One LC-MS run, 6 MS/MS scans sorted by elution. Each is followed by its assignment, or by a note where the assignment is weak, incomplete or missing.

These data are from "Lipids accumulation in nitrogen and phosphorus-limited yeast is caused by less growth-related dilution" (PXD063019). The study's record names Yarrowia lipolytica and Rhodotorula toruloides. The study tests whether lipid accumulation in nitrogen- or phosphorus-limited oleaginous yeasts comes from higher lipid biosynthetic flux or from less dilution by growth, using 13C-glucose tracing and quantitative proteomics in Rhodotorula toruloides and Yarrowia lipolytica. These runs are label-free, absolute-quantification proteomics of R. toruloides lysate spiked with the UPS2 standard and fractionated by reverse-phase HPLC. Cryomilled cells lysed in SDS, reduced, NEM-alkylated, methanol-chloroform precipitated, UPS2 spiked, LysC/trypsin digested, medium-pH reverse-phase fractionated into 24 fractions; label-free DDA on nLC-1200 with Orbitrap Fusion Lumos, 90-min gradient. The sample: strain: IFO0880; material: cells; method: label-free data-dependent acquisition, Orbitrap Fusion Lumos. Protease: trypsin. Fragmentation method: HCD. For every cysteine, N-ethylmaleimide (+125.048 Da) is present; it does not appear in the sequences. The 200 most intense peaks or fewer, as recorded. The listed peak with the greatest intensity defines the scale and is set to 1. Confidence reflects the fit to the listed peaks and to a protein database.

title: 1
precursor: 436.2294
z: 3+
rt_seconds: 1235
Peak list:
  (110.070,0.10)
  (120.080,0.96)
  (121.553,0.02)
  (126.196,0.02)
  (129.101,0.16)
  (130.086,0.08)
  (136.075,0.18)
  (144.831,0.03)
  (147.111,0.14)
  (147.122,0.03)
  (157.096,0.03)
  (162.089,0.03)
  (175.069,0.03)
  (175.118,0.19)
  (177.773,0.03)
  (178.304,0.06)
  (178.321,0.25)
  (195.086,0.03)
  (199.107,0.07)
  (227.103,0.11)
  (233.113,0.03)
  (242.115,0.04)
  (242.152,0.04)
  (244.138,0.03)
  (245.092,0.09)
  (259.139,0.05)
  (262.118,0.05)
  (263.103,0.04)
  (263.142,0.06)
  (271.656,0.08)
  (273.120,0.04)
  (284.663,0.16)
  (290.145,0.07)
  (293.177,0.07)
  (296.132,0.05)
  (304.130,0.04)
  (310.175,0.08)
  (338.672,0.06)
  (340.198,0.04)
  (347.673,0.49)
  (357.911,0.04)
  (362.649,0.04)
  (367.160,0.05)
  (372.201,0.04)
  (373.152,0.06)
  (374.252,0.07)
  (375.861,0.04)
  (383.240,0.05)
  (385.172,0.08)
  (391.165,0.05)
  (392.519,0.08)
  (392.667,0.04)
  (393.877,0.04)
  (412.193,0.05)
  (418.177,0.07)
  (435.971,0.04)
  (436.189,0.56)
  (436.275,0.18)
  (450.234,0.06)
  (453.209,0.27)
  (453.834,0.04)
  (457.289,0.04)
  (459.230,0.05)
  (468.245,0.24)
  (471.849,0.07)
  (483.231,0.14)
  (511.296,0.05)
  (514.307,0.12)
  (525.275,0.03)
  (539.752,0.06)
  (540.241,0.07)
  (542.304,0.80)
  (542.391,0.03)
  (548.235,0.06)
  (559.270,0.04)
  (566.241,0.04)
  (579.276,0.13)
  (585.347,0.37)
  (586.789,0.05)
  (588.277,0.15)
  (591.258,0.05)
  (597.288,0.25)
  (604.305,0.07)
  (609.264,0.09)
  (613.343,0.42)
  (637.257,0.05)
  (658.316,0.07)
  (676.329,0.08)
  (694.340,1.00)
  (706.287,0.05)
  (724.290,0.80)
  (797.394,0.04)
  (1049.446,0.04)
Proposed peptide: SRLQGAPEGTYK (very high)
Assignments: 129.101 [y1-H2O] | 130.086 [y1-NH3] | 136.075 [immonium Y] | 147.111 [y1] | 244.138 [b2] | 263.142 [b5-NH3^2] | 271.656 [b5^2] | 290.145 [y5-H2O^2] | 310.175 [y2] | 338.672 [y6-H2O^2] | 340.198 [b3-NH3] | 347.673 [y6^2] | 385.172 [int. PEGT] | 450.234 [y4-H2O] | 468.245 [y4] | 514.307 [a5] | 525.275 [b5-NH3] | 542.304 [b5] | 548.235 [int. PEGTY] | 579.276 [y5-H2O] | 585.347 [a6] | 597.288 [y5] | 613.343 [b6] | 676.329 [y6-H2O] | 694.340 [y6]

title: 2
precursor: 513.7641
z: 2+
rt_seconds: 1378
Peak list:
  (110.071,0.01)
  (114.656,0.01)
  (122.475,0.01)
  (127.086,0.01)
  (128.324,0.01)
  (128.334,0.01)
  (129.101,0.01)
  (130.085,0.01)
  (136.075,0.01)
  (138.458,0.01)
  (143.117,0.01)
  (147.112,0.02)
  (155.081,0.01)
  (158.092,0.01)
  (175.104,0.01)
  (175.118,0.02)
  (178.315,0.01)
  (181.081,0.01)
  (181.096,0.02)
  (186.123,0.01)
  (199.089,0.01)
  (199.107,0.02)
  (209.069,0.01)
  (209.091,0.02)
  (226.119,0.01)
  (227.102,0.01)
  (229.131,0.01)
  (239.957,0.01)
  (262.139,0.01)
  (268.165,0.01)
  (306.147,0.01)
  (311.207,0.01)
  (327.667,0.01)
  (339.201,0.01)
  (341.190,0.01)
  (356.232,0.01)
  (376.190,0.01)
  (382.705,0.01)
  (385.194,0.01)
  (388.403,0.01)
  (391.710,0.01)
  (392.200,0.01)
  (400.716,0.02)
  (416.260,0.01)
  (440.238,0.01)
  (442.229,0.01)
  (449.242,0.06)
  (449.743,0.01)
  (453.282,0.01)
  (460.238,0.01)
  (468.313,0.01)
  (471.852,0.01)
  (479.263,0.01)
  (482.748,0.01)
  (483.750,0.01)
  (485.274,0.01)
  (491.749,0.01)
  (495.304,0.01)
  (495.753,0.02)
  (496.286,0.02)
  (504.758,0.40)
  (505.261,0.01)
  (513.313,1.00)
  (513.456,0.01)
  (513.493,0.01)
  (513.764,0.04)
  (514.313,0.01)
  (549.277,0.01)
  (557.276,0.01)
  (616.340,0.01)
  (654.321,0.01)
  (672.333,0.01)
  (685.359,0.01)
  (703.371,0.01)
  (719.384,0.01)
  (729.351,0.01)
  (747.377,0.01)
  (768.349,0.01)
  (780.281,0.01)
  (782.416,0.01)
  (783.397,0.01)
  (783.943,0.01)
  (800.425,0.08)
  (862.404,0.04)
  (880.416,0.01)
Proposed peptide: EPPPTRSDK (high)
Assignments: 129.101 [y1-H2O] | 130.085 [y1-NH3] | 147.112 [y1] | 199.107 [a2] | 209.091 [b2-H2O] | 227.102 [b2] | 262.139 [y2] | 306.147 [b3-H2O] | 391.710 [y7-H2O^2] | 392.200 [y7-NH3^2] | 400.716 [y7^2] | 440.238 [y8-H2O^2] | 449.242 [y8^2] | 449.743 [y8^2 iso1] | 504.758 [p-H2O^2] | 505.261 [p-H2O^2 iso1] | 513.764 [p^2] | 654.321 [int. PPTRSD] | 685.359 [y6-H2O] | 703.371 [y6] | 747.377 [b7-H2O] | 782.416 [y7-H2O] | 783.397 [y7-NH3] | 800.425 [y7] | 862.404 [b8-H2O] | 880.416 [b8]

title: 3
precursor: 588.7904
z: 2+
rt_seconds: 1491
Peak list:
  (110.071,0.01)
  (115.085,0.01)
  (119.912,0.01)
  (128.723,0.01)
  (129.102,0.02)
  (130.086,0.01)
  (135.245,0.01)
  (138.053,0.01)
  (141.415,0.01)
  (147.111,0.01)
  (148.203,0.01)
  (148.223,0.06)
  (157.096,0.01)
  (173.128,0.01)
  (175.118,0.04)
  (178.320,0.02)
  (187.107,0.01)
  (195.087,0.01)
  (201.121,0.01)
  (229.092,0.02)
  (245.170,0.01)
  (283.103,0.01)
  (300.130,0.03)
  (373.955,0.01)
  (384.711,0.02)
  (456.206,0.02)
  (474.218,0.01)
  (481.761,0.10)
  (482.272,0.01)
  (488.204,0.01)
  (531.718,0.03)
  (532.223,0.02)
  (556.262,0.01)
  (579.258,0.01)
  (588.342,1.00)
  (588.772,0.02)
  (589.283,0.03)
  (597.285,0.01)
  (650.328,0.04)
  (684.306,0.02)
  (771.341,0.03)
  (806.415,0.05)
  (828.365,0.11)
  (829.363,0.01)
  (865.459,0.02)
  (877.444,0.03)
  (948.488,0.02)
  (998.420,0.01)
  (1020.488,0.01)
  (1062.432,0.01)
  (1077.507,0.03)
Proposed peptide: NNAAGVGYGTPR (high)
Assignments: 175.118 [y1] | 229.092 [b2] | 283.103 [b3-NH3] | 300.130 [b3] | 650.328 [y6] | 806.415 [y8] | 877.444 [y9] | 948.488 [y10]

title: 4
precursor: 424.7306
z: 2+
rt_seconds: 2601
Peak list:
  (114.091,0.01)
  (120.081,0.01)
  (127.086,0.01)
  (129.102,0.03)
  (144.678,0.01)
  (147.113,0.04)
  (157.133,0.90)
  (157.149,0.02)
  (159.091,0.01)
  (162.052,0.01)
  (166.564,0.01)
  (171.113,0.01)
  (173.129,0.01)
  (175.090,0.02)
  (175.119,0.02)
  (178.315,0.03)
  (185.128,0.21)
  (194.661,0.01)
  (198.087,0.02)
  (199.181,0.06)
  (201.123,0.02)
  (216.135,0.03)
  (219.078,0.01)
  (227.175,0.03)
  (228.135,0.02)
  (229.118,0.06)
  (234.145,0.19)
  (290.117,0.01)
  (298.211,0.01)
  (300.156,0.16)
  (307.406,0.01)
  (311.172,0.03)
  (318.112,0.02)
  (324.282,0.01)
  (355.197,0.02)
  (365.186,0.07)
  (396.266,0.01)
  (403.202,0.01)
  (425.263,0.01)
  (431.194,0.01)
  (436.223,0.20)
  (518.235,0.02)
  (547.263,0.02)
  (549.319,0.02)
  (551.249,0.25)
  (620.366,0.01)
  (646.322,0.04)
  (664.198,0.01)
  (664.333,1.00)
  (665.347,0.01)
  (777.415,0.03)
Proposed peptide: AILDAMSK (very high)
Assignments: 129.102 [y1-H2O] | 147.113 [y1] | 157.133 [a2] | 185.128 [b2] | 199.181 [int. IL-CO] | 201.123 [int. LD-CO] | 216.135 [y2-H2O] | 219.078 [int. MS] | 227.175 [int. IL] | 229.118 [int. LD] | 234.145 [y2] | 290.117 [int. AMS] | 298.211 [b3] | 300.156 [int. LDA] | 318.112 [int. DAM] | 365.186 [y3] | 431.194 [int. LDAM] | 436.223 [y4] | 551.249 [y5] | 646.322 [y6-H2O] | 664.333 [y6] | 777.415 [y7]

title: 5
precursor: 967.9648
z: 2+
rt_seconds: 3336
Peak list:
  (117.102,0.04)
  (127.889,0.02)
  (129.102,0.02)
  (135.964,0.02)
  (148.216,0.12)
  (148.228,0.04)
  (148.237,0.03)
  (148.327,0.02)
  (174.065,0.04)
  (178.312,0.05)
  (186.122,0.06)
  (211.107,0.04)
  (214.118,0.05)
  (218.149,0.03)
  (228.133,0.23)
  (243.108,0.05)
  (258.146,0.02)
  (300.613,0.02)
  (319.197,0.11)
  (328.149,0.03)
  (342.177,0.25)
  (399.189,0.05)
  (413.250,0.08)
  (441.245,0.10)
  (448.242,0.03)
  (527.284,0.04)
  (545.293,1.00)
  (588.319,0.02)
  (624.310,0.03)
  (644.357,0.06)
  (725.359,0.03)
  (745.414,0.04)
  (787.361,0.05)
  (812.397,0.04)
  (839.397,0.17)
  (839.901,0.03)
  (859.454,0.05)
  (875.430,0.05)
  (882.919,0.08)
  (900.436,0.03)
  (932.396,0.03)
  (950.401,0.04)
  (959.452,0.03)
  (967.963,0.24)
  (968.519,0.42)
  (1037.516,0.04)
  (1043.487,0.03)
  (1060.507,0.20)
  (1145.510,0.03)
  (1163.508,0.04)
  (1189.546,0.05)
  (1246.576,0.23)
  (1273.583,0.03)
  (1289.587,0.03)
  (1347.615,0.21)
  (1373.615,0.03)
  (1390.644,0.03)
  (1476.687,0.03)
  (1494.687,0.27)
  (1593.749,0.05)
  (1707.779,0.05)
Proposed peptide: no confident match

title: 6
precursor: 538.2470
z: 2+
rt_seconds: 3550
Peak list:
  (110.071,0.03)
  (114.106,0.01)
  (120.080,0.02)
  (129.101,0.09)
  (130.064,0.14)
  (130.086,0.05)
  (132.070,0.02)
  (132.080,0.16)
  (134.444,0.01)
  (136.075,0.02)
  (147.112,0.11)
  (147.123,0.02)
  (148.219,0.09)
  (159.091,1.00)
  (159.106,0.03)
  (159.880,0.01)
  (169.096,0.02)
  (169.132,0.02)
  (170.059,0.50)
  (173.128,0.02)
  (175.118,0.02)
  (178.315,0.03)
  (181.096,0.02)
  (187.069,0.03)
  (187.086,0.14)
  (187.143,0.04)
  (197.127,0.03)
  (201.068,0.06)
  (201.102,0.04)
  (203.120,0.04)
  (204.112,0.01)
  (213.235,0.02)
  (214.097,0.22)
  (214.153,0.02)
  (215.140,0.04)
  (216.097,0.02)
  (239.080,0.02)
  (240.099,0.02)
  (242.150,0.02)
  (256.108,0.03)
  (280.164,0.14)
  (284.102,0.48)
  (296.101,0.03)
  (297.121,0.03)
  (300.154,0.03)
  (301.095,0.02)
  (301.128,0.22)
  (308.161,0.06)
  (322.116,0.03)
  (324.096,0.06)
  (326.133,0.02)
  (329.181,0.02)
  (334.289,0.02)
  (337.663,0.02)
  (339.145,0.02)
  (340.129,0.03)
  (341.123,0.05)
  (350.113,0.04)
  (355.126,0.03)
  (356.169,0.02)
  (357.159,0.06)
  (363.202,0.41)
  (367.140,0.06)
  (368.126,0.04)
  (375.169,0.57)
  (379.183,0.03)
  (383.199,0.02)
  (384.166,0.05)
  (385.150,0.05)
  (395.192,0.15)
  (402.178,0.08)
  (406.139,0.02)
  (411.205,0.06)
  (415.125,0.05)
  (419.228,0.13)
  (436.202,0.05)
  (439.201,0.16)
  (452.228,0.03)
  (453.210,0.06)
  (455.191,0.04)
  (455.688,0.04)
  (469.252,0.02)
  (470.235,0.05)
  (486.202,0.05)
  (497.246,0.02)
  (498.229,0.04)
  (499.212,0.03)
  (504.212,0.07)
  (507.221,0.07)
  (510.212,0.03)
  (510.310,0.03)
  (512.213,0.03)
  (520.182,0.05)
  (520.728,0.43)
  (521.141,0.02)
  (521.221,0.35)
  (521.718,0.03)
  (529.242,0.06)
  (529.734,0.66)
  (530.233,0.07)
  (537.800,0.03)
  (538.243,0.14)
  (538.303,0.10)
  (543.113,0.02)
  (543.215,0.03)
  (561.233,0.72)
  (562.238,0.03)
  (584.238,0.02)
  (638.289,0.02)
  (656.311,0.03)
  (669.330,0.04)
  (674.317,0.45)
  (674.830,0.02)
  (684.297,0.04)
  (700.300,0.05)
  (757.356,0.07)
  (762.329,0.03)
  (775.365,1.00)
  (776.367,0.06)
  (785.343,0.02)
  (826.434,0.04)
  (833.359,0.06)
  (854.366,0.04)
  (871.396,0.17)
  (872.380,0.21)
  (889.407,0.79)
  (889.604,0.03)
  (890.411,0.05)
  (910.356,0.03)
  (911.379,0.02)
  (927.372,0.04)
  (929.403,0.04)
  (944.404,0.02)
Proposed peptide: none found